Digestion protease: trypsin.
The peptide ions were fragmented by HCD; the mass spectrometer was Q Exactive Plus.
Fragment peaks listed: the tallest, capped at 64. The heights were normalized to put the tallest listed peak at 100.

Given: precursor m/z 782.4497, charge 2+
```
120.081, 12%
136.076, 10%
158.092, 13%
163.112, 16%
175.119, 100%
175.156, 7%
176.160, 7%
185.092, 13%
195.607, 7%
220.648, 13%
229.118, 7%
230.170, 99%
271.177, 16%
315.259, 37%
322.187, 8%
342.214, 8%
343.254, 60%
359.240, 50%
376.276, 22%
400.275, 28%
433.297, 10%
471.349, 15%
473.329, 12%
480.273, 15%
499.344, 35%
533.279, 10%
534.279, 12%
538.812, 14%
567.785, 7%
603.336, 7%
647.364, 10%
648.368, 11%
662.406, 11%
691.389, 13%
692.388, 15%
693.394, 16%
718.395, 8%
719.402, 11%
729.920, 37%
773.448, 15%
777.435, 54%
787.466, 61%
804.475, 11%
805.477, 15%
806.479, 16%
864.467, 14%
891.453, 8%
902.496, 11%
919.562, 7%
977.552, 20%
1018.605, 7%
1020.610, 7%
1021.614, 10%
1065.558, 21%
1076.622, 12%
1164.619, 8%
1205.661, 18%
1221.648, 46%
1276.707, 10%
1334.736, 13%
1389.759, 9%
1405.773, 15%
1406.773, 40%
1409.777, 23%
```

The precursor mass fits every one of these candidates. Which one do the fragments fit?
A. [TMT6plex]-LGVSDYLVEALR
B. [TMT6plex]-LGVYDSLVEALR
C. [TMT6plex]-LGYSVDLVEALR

B, i.e. [TMT6plex]-LGVYDSLVEALR. b and y ions matched: 15 for A, 18 for B and 12 for C.

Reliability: 0.99
Peak labels: imm Y 136.076, y1-NH3 158.092, y1 175.119, int. VE 229.118, whole tag 230.170, y2-NH3 271.177, a1 315.259, y3-NH3 342.214, b1 343.254, y3 359.240, b2 400.275, a3 471.349, b3 499.344, y9++ 533.279, b4 662.406, parent-H2O++ 773.448, b5 777.435, y7 787.466, b6 864.467, y8 902.496, b7 977.552, y9 1065.558, b8 1076.622, y10 1164.619, b9 1205.661, y11 1221.648, b10 1276.707